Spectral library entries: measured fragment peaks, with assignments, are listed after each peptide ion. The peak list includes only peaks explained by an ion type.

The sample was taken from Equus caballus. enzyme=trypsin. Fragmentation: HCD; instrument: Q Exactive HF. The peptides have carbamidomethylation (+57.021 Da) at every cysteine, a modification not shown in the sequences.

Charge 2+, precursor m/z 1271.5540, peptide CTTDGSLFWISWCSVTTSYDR
ion at 175.1189, 21.1 y(1)
ion at 234.0905, 5.5 a(2)
ion at 244.0750, 3.4 b(2)-18
ion at 262.0855, 9.5 b(2)
ion at 290.1457, 4.9 y(2)
ion at 334.1550, 3.0 int FW
ion at 345.1232, 6.4 b(3)-18
ion at 363.1328, 2.7 b(3)
ion at 447.2400, 2.7 int LFW
ion at 453.2098, 5.7 y(3)
ion at 460.1462, 3.3 b(4)-18
ion at 478.1596, 8.7 b(4)
ion at 517.1724, 2.6 b(5)-18
ion at 535.1826, 4.2 b(5)
ion at 540.2415, 12.3 y(4)
ion at 604.1979, 8.3 b(6)-18
ion at 622.2092, 4.2 b(6)
ion at 641.2890, 10.2 y(5)
ion at 707.3069, 4.1 a(7)
ion at 717.2864, 9.5 b(7)-18
ion at 735.2971, 5.6 b(7)
ion at 742.3362, 25.2 y(6)
ion at 841.4052, 5.5 y(7)
ion at 864.3555, 7.5 b(8)-18
ion at 882.3663, 7.0 b(8)
ion at 928.4373, 16.0 y(8)
ion at 1050.4349, 5.8 b(9)-18
ion at 1068.4460, 6.4 b(9)
ion at 1088.4677, 28.0 y(9)
ion at 1163.5211, 2.7 b(10)-18
ion at 1181.5298, 5.9 b(10)
ion at 1274.5471, 26.0 y(10)
ion at 1343.5667, 3.7 y(11)-18
ion at 1361.5797, 100.0 y(11)
ion at 1474.6646, 49.1 y(12)
ion at 1660.7502, 49.1 y(13)
ion at 1807.8153, 31.6 y(14)
ion at 1920.8995, 8.1 y(15)
ion at 2007.9384, 2.9 y(16)
ion at 2064.9583, 3.9 y(17)
How sure: 0.99

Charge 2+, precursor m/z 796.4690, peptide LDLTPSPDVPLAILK
ion at 157.0963, 8.4 int PS-28
ion at 185.0919, 17.0 int PS
ion at 187.1431, 9.6 int LT-28
ion at 197.1282, 4.9 int VP
ion at 199.1088, 3.8 int TP
ion at 201.1223, 10.4 a(2)
ion at 213.0867, 5.1 int PD
ion at 215.1393, 19.8 int LT
ion at 229.1185, 40.2 b(2)
ion at 260.1976, 7.9 y(2)
ion at 282.1815, 6.8 int PLA
ion at 312.1552, 17.3 int PDV
ion at 314.2076, 4.7 a(3)
ion at 330.1675, 18.4 int DLT
ion at 342.2025, 29.5 b(3)
ion at 373.2816, 3.6 y(3)
ion at 395.2652, 8.2 int PLAI
ion at 415.2550, 4.6 a(4)
ion at 425.2407, 13.6 b(4)-18
ion at 443.2498, 28.5 b(4)
ion at 444.3209, 4.6 y(4)
ion at 483.3053, 29.9 y(9)(2+)
ion at 496.2381, 10.6 int PSPDV
ion at 508.3502, 5.8 int PLAIL
ion at 526.8207, 4.2 y(10)(2+)
ion at 527.3208, 4.6 y(10)(2+)+i
ion at 575.3481, 8.8 y(11)(2+)
ion at 575.8503, 9.4 y(11)(2+)+i
ion at 593.3291, 6.0 int PDVPLA
ion at 625.8726, 7.6 y(12)(2+)
ion at 654.4556, 49.6 y(6)
ion at 753.5211, 15.0 y(7)
ion at 868.5484, 3.6 y(8)
ion at 965.6019, 42.2 y(9)
ion at 1052.6411, 17.0 y(10)
ion at 1149.6877, 100.0 y(11)
How sure: 0.99

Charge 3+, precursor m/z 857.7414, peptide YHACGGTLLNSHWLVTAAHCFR
ion at 273.1340, 20.7 a(2)
ion at 301.1294, 100.0 b(2)
ion at 372.1664, 32.5 b(3)
ion at 589.2220, 7.2 b(5)
ion at 619.2773, 10.2 y(4)
ion at 647.2973, 6.2 b(12)-18(2+)
ion at 656.3005, 12.7 b(12)(2+)
ion at 690.3118, 12.4 y(5)
ion at 749.3397, 11.4 b(13)(2+)
ion at 761.3575, 28.6 y(6)
ion at 799.8851, 5.4 y(13)(2+)
ion at 803.3929, 13.4 y(21)(3+)
ion at 805.8798, 10.0 b(14)(2+)
ion at 860.3708, 5.1 b(8)
ion at 862.3979, 36.2 y(7)
ion at 961.4660, 34.7 y(8)
ion at 1020.5189, 11.6 y(18)(2+)
ion at 1074.5516, 36.4 y(9)
ion at 1092.0248, 5.3 y(19)-17(2+)
ion at 1100.5376, 21.6 y(19)(2+)
ion at 1127.5317, 8.4 y(20)-17(2+)
ion at 1136.0548, 48.0 y(20)(2+)
ion at 1174.5325, 6.8 b(11)
ion at 1260.6301, 30.3 y(10)
ion at 1598.7631, 6.7 y(13)
How sure: 0.99

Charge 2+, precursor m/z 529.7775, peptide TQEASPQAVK
ion at 129.1020, 7.0 y(1)-18
ion at 147.1132, 24.0 y(1)
ion at 202.1190, 9.9 a(2)
ion at 212.1026, 15.5 b(2)-18
ion at 213.0869, 6.7 b(2)-17
ion at 228.1688, 49.1 y(2)-18
ion at 230.1137, 100.0 b(2)
ion at 317.2177, 14.9 y(3)
ion at 359.1550, 11.7 b(3)
ion at 542.3303, 31.5 y(5)
ion at 629.3685, 12.4 y(6)
ion at 700.3981, 20.9 y(7)
ion at 829.4372, 39.3 y(8)
How sure: 0.99